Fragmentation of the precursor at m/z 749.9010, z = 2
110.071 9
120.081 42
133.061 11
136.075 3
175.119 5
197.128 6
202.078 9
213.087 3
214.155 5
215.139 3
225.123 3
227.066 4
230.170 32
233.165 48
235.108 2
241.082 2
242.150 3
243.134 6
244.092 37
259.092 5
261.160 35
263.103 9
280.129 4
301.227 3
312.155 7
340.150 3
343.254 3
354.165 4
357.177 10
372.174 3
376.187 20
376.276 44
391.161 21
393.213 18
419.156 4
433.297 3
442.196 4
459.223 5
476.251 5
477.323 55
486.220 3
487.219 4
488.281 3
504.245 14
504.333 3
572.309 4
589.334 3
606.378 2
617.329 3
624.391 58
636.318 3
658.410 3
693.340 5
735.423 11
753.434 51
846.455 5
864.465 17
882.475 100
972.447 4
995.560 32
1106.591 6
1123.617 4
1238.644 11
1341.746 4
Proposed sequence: LFDQIEEFTK[+229.1629]
Assignment confidence: secure, 99%
Modified residues: a TMT 6/10/11-plex tag on K10
Chemical formula: C67[13C]4H108N13[15N]O21
Precursor mass error: -2.9 ppm
Matched intensity: 84%
Bond coverage: 8 of 9
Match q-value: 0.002
Source protein: GNAT family N-acetyltransferase (EU348_22130, A0A411DTU0)
Protein positions: 113-122
Precursor neutral mass: 1497.787 Da
Order not fixed by the main ion series: L1-F2
Identified fragments: 120.081 imm(F), 214.155 int QI-CO, 215.139 int IE-CO, 225.123 int IE-H2O, 230.170 cleaved tag, 233.165 a2, 235.108 int FD-CO, 241.082 int EE-H2O, 242.150 int QI, 243.134 int IE, 244.092 int DQ, 259.092 int EE, 261.160 b2, 263.103 int FD, 354.165 int IEE-H2O, 357.177 int DQI, 372.174 int IEE, 376.187 b3, 376.276 y1, 391.161 int FDQ, 476.251 a4, 477.323 y2, 486.220 int DQIE, 487.219 b4-NH3, 504.245 b4, 589.334 a5, 606.378 y3-H2O, 617.329 b5, 624.391 y3, 735.423 y4-H2O, 753.434 y4, 864.465 y5-H2O, 882.475 y5, 995.560 y6, 1106.591 y7-NH3, 1123.617 y7, 1238.644 y8

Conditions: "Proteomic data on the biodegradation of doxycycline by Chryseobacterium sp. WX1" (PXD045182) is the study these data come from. This sample is of Chryseobacterium sp. P567 origin. Sample conditions: strain: WX1; material: cells; time: 24 h; medium: doxycycline degradation medium. The proteins underwent trypsin digestion. Acquisition: HCD on Orbitrap Exploris 480.